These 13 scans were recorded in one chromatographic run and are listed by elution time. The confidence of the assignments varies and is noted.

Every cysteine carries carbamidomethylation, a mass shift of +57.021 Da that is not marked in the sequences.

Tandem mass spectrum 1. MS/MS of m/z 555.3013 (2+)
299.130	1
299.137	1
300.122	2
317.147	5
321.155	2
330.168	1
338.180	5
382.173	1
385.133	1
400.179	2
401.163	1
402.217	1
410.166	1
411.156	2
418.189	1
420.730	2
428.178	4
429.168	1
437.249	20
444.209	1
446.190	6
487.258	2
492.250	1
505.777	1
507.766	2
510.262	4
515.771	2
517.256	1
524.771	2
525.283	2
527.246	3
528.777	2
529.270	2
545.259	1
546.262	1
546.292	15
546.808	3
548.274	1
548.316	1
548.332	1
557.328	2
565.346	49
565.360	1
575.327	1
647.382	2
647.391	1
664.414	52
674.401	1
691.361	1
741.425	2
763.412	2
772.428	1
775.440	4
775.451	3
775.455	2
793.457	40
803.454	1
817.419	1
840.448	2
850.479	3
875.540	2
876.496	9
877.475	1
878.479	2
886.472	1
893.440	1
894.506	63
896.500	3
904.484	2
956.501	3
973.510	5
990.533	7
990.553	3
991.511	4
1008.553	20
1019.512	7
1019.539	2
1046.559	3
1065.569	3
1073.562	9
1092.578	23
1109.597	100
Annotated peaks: {"precursor": 1109.597, "y7": 894.506, "y5": 664.414, "y4": 565.346, "y6": 793.457, "y3": 437.249, "y8": 1008.553, "precursor-H2O++": 546.292, "y7-H2O": 876.496, "y8-H2O": 990.533, "b4": 446.190, "y2": 338.180, "b3": 317.147, "b4-H2O": 428.178, "y8-NH3": 991.511, "b5-H2O": 527.246, "y6-H2O": 775.451, "b3-NH3": 300.122, "y2-NH3": 321.155, "b7": 772.428, "y7-NH3": 877.475, "b4-NH3": 429.168, "b5": 545.259, "y4-NH3": 548.316, "b3-H2O": 299.137, "int. TEV": 330.168, "int. NTEV": 444.209, "y5-NH3": 647.391}
Sequence: TNTEVKVYR
Conf.: 99%
Other possibilities: none found
Monoisotopic mass: 1108.5877 Da
Measured neutral mass: 1108.588 Da
Order not shown by the fragments: Y8-R9

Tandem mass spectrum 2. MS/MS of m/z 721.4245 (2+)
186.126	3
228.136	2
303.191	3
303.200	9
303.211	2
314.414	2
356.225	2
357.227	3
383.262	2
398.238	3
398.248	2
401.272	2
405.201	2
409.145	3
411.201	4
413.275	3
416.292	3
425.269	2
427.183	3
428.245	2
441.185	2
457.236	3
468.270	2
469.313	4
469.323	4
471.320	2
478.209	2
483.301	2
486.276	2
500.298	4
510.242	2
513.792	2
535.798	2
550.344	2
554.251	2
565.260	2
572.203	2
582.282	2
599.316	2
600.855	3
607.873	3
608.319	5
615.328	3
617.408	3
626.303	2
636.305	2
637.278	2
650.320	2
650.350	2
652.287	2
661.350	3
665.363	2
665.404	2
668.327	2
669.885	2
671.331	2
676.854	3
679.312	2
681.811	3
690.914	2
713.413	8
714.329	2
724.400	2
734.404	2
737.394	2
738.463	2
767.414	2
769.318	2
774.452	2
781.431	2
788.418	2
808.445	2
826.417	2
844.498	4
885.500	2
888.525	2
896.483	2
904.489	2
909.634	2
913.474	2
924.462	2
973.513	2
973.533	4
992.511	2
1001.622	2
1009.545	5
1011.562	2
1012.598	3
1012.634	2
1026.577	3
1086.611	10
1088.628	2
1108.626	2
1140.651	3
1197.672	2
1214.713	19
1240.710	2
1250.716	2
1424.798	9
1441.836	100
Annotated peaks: {"precursor": 1441.836, "y11": 1214.713, "y10": 1086.611, "y3": 303.200, "y7-NH3": 713.413, "b9-NH3": 1009.545, "y9": 973.533, "y8": 844.498, "b4": 469.313, "b9": 1026.577, "y4": 416.292, "int. SIIV": 413.275, "b8++": 457.236, "b2": 228.136, "b9++": 513.792, "y11-NH3": 1197.672, "b3": 356.225, "b7-H2O": 808.445, "b8": 913.474}
Sequence: NIKLENNSIIVGK
Conf.: 99%
Other possibilities: none found
Monoisotopic mass: 1440.8300 Da
From protein: Uncharacterized protein (D1632_15940, A0A3M7LA08)
Protein positions: 66-78
Measured neutral mass: 1440.834 Da
Order not shown by the fragments: N1-I2, N6-S8, V11-K13

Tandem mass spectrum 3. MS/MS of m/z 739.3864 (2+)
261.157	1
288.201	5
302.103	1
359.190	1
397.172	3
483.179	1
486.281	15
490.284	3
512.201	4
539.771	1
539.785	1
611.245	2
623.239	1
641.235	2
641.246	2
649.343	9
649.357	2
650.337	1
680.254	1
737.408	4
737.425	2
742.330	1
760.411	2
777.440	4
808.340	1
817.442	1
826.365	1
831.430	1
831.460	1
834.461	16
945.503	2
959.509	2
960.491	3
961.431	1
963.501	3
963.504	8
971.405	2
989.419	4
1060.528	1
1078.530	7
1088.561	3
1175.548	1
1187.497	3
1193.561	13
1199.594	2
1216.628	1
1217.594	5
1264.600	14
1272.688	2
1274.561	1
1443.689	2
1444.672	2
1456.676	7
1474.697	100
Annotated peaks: {"y10": 1217.594, "y4": 490.284, "y9": 1088.561, "y8": 959.509, "y10-H2O": 1199.594, "y7": 831.460, "y3-H2O": 359.190, "b2": 261.157}
Sequence: FLEQ(deam)QNQVLQ(deam)TK
Conf.: 40%
Other possibilities: FLEQQ(deam)NQVLQ(deam)TK, probability 30%; something else, probability 30%
Positional isomers that this scan does not fully resolve.
Measured neutral mass: 1476.758 Da

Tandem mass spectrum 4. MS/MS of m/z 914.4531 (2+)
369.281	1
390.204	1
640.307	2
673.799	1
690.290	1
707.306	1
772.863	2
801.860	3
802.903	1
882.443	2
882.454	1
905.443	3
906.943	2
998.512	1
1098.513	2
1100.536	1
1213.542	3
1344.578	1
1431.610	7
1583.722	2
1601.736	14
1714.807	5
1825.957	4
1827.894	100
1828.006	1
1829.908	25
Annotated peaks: {"precursor": 1827.894, "y14": 1601.736, "y12": 1431.610, "y15": 1714.807, "precursor-H2O++": 905.443, "y10": 1213.542, "y14-H2O": 1583.722, "y13++": 772.863, "y9": 1098.513, "y7": 882.443, "y5": 640.307, "y11": 1344.578, "y3": 390.204, "y12-H2O++": 707.306}
Sequence: IIGLSMDTDKNSYTNR
Conf.: 99%
Other possibilities: none found
Monoisotopic mass: 1826.8833 Da
From protein: TlpA family protein disulfide reductase (D1632_04710, A0A3M7LEG8)
Protein positions: 356-371
Measured neutral mass: 1826.892 Da
Order not shown by the fragments: T8-D9, K10-N11, S12-Y13, T14-R16

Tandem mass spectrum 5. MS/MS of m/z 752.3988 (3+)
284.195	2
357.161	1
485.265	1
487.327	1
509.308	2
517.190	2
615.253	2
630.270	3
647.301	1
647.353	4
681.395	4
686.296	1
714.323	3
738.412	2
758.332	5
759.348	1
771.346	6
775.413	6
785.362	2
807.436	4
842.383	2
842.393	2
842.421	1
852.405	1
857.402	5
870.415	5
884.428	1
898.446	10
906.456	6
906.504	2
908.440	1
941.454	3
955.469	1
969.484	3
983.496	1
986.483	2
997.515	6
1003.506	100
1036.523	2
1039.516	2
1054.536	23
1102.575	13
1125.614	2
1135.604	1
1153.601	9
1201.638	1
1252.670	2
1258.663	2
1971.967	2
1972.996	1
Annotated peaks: {"y8": 1003.506, "b11": 1054.536, "y9": 1102.575, "b9": 898.446, "b12": 1153.601, "b10": 997.515, "y6": 775.413, "y7": 906.456, "int. PMQCLQ": 758.332, "b7": 681.395, "y5": 647.353, "int. PMQCL": 630.270, "int. PQTAGC": 615.253, "b13": 1252.670, "b8": 738.412, "y11": 1258.663, "b11-H2O": 1036.523, "a12": 1125.614, "b5": 509.308, "y18": 1971.967, "y18++": 986.483, "int. PMQC": 517.190, "b3": 284.195, "y4": 487.327, "int. PMQ": 357.161, "y10": 1201.638, "b12-H2O": 1135.604}
Sequence: IVAPQTAGCVGVVPMQCLQVK
Conf.: 99%
Other possibilities: none found
Monoisotopic mass: 2254.1636 Da
From protein: DUF4377 domain-containing protein (D1632_09285, A0A3M7LDV6)
Protein positions: 43-63
Measured neutral mass: 2254.175 Da
Order not shown by the fragments: I1-A3, P4-Q5, T6-A7, L18-K21

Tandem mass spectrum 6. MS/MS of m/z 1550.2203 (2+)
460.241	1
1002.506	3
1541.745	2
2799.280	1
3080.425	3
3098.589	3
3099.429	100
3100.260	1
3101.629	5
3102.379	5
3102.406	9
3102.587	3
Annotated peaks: {"y9": 1002.506, "y4": 460.241, "y28": 2799.280}
Sequence: IADSN(deam)ANSSAANSSAFIDASSNPAFNLSPEK at M+1
Conf.: 40%
Other possibilities: IADSNANSSAANSSAFIDASSN(deam)PAFNLSPEK at M+1, probability 15%; something else, probability 45%
Measured neutral mass: 3098.426 Da (M+1 peak)

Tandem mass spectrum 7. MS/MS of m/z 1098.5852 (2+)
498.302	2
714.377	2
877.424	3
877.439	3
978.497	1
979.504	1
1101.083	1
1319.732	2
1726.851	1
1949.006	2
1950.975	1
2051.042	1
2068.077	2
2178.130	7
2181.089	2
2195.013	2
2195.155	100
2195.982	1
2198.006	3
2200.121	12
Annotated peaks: {"b7": 877.424, "b17": 1949.006, "b6": 714.377, "y4": 498.302, "y18": 2068.077, "y12": 1319.732, "y18-NH3": 2051.042}
Sequence: KDDIQ(deam)LYPNPVSDVLHITK
Conf.: 80%
Other possibilities: something else, probability 20%
Measured neutral mass: 2195.156 Da

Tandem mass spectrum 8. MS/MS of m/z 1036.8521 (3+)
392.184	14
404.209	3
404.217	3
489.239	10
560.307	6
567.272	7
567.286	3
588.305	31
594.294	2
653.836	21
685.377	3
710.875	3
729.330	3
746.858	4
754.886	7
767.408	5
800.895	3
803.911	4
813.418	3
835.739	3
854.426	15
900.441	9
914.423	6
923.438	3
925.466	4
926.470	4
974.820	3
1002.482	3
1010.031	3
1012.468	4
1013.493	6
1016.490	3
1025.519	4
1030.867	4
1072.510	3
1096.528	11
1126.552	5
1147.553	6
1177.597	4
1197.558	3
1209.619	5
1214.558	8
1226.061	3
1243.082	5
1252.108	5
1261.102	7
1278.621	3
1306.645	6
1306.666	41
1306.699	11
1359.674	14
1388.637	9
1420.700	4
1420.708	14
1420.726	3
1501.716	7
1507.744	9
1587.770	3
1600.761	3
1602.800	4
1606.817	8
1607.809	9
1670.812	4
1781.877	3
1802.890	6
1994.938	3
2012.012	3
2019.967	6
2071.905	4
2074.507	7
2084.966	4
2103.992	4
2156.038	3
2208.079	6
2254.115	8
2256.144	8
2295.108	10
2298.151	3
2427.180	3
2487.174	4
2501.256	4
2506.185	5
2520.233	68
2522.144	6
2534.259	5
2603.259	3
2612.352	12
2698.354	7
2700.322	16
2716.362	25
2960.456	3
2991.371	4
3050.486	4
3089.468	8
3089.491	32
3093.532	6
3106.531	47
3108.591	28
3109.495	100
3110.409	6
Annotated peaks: {"y26": 2520.233, "y13": 1306.666, "b5": 588.305, "y28": 2716.362, "y13++": 653.836, "y8": 854.426, "b3": 392.184, "y14": 1420.708, "y11": 1096.528, "b4": 489.239, "y24": 2295.108, "b8": 900.441, "y16 iso1": 1607.809, "b14": 1388.637, "y15": 1507.744, "y16": 1606.817, "b23": 2254.115, "y28-H2O": 2698.354, "y5": 567.272, "b15": 1501.716, "a5": 560.307, "y23": 2208.079, "y21": 2019.967, "y7": 767.408, "y12": 1209.619, "y26-NH3++": 1252.108, "y16++": 803.911, "y9 iso1": 926.470, "b17-NH3": 1670.812, "y9": 925.466, "y22-NH3": 2103.992, "y4": 404.217, "b20": 2012.012, "b20-NH3": 1994.938, "b16": 1600.761, "b7": 813.418}
Sequence: DYLPVPQSSTGN(deam)GAIVSNPLGNASSIYGAEK at M+1
Conf.: 90%
Other possibilities: none found
Monoisotopic mass: 3106.5095 Da
From protein: RHS repeat-associated core domain-containing protein (D1632_15395, A0A3M7L9P9)
Protein positions: 90-120
Measured neutral mass: 3107.534 Da (M+1 peak)
Order not shown by the fragments: D1-L3, P6-Q7, S9-T10, G11-A14, G21-N22, S25-I26, G28-K31

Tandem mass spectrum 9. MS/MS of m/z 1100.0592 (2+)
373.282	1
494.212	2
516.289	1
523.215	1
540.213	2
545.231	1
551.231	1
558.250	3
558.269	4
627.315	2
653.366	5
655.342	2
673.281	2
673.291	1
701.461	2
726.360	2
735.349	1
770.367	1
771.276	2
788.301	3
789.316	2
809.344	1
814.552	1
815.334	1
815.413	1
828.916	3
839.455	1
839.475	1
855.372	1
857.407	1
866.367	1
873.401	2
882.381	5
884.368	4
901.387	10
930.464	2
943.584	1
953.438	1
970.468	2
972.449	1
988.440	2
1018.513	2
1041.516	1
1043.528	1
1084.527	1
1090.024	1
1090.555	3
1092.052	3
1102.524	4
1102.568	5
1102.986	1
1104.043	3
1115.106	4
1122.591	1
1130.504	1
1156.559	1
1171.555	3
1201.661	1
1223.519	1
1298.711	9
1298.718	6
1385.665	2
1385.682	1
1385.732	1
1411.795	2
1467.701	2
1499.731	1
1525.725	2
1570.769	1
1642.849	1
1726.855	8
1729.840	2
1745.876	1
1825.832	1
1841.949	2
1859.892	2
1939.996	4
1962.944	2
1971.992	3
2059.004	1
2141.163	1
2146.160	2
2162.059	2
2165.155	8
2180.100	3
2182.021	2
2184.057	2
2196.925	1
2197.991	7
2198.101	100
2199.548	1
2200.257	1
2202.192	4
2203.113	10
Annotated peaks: {"b9": 901.387, "y11": 1298.718, "b9-NH3": 884.368, "b6": 558.250, "b8": 788.301, "b8-NH3": 771.276, "y6": 701.461, "a9": 873.401, "y12": 1411.795, "y16": 1841.949, "b7": 673.281, "y7": 814.552, "y8": 943.584, "y10": 1201.661, "y3": 373.282}
Sequence: NGSVAEDDLPQ(deam)EELTNIILK
Conf.: 90%
Other possibilities: none found
Monoisotopic mass: 2198.0954 Da
From protein: Uncharacterized protein (D1632_06175, A0A3M7LB10)
Protein positions: 28-47
Measured neutral mass: 2198.104 Da
Order not shown by the fragments: N1-V4, A5-E6, Q11-E12, T15-I17, I18-K20

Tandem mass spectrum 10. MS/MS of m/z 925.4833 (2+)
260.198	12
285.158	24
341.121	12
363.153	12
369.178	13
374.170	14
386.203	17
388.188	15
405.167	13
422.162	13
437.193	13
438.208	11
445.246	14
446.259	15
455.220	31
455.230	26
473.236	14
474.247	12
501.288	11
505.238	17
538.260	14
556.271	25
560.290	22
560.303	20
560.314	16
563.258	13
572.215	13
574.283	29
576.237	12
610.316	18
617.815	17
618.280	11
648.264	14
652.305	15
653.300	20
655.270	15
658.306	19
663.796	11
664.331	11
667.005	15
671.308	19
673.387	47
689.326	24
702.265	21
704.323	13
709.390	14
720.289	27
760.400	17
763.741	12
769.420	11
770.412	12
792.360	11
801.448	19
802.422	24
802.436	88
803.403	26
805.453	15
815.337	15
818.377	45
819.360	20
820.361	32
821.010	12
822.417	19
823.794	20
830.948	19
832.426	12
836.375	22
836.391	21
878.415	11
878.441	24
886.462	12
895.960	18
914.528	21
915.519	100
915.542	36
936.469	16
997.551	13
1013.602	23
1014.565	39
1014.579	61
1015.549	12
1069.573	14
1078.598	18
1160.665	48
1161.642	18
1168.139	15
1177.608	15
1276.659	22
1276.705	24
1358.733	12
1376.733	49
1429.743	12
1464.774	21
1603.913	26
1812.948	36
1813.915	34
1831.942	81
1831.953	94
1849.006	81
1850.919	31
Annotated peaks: {"y8": 915.519, "y7": 802.436, "y9": 1014.579, "y6": 673.387, "b8-H2O": 818.377, "b5-H2O": 455.220, "b6": 574.283, "b6-H2O": 556.271, "b3": 285.158, "b8": 836.375, "y11": 1276.659, "y13": 1464.774, "b8-NH3": 819.360, "y5": 560.303, "b7-H2O": 671.308, "y10": 1161.642, "b4": 386.203, "b5": 473.236, "b4-NH3": 369.178, "y9-NH3": 997.551, "y2": 260.198}
Sequence: AVNTSTDFVIQ(deam)LDNAIK
Conf.: 70%
Other possibilities: AVNTSTDFVIQLDNAIK at M+1, probability 30%
Deamidation and a 13C precursor both add about 1 Da.
Measured neutral mass: 1848.952 Da

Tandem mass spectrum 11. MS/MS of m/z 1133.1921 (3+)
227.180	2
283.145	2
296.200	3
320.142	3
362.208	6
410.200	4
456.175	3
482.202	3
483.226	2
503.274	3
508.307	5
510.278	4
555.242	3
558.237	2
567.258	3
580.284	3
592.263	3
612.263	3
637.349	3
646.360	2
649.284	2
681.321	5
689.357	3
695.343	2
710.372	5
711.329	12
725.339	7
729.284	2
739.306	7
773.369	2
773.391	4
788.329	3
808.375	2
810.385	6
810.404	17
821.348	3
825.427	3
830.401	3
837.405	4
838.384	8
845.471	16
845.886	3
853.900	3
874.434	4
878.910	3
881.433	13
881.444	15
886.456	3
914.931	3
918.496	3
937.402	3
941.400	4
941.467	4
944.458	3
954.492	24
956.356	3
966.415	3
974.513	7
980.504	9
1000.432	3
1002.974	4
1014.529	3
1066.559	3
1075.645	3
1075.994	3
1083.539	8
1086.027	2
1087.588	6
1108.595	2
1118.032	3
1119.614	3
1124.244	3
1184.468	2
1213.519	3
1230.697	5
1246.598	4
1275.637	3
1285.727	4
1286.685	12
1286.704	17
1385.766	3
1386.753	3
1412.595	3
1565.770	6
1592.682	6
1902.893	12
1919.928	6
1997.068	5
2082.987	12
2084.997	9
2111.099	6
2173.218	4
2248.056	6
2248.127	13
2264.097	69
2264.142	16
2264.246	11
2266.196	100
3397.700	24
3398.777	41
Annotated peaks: {"y8": 954.492, "y17-NH3": 1902.893, "y18": 2082.987, "y9": 1083.539, "y14-NH3++": 838.384, "b13": 1592.682, "y17": 1919.928, "y4": 508.307, "y10": 1246.598, "y5": 637.349, "b7-NH3": 956.356, "b9-H2O": 1184.468, "b4": 558.237}
Sequence: ENQWDNWQTLYGGIQGFNYQ(deam)PGYEYVVK
Conf.: 85%
Other possibilities: something else, probability 15%
Monoisotopic mass: 3396.5364 Da
Measured neutral mass: 3396.554 Da
Order not shown by the fragments: E1-W4, D5-L10, I14-N18, P21-Y23, Y25-K28

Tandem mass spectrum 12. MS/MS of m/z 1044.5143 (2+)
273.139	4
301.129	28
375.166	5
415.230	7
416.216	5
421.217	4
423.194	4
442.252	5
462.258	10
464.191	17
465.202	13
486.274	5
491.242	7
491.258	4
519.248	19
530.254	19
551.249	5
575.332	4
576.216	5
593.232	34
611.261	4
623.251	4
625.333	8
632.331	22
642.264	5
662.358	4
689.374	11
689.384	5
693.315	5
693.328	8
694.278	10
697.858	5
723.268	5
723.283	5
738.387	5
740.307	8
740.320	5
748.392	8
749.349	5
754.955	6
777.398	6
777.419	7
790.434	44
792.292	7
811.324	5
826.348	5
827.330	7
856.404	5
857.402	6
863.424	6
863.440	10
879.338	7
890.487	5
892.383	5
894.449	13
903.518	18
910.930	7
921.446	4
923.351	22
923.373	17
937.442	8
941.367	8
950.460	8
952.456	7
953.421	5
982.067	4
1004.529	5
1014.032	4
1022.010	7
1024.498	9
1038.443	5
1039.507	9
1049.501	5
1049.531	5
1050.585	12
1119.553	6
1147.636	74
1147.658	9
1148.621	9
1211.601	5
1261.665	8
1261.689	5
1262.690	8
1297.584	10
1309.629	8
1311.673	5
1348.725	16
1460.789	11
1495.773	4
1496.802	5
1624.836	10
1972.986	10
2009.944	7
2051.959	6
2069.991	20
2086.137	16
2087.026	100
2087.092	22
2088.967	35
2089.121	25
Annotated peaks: {"y10": 1147.636, "y7": 790.434, "b4": 593.232, "b2": 301.129, "y8": 903.518, "b7-H2O": 923.373, "b3": 464.191, "y12": 1348.725, "y15++": 894.449, "y9": 1050.585, "y14": 1624.836, "y4": 462.258, "b5": 740.307, "b7": 941.367, "y13++": 748.392, "b6": 827.330, "y6": 689.384, "b5-NH3": 723.283, "b8": 1038.443, "b4-NH3": 576.216, "y11": 1261.689, "y5": 575.332, "y13": 1495.773, "a2": 273.139}
Sequence: NWYQ(deam)FSNPFLTNLDLSK
Conf.: 99%
Other possibilities: none found
Monoisotopic mass: 2087.0000 Da
From protein: T9SS C-terminal target domain-containing protein (D1632_04700, A0A3M7LCL1)
Protein positions: 283-299
Measured neutral mass: 2087.014 Da
Order not shown by the fragments: N1-W2, D14-K17

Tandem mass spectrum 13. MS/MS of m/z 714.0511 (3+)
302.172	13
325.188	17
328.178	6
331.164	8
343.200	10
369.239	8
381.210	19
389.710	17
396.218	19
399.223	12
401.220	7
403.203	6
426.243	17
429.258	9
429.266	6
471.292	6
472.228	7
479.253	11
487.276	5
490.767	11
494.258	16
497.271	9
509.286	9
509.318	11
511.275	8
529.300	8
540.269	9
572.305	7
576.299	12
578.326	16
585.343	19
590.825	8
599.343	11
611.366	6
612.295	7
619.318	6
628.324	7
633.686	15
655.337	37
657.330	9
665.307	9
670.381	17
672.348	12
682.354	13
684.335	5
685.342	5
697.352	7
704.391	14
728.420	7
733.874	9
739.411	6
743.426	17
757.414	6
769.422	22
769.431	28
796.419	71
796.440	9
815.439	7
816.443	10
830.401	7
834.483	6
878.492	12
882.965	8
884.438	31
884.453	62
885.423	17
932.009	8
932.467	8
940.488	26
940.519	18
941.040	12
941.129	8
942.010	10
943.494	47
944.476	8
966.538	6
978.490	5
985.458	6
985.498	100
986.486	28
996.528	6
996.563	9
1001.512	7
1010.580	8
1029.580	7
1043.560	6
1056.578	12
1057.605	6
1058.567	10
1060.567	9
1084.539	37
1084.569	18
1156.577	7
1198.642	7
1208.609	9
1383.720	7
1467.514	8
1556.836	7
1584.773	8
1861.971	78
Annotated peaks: {"y8": 985.498, "y18-H2O": 1861.971, "y7": 884.453, "b10": 943.494, "y11-NH3++": 655.337, "y18++": 940.488, "y6": 769.422, "b6": 585.343, "y3": 381.210, "y9": 1084.569, "int. PAGV": 325.188, "int. GQ(deam)LV": 399.223, "b11": 1056.578, "int. PAGVAT": 497.271, "y13-H2O++": 733.874, "b9-H2O": 796.440, "b4": 429.258, "y17-H2O++": 882.965, "y10-NH3++": 590.825, "y12": 1383.720, "b8": 757.414, "b8-H2O": 739.411}
Sequence: IFPAGVATGQ(deam)LVTDIFQYAK
Conf.: 98%
Other possibilities: none found
Monoisotopic mass: 2139.1252 Da
Measured neutral mass: 2139.131 Da
Order not shown by the fragments: I1-F2, P3-A4, G5-V6, A7-T8, G9-Q10, I15-Q17, Y18-K20

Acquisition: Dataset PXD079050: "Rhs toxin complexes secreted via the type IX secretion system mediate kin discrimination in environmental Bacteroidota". Sample source (organism): Chryseobacterium nematophagum. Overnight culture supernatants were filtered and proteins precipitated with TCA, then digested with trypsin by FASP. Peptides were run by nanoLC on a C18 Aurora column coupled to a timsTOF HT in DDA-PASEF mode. Recorded for this sample: material: culture supernatant (secreted proteins); genotype: wild type; time: overnight culture; extract: TCA precipitation. The enzyme used for digestion was trypsin. The mass spectrometer was timsTOF HT.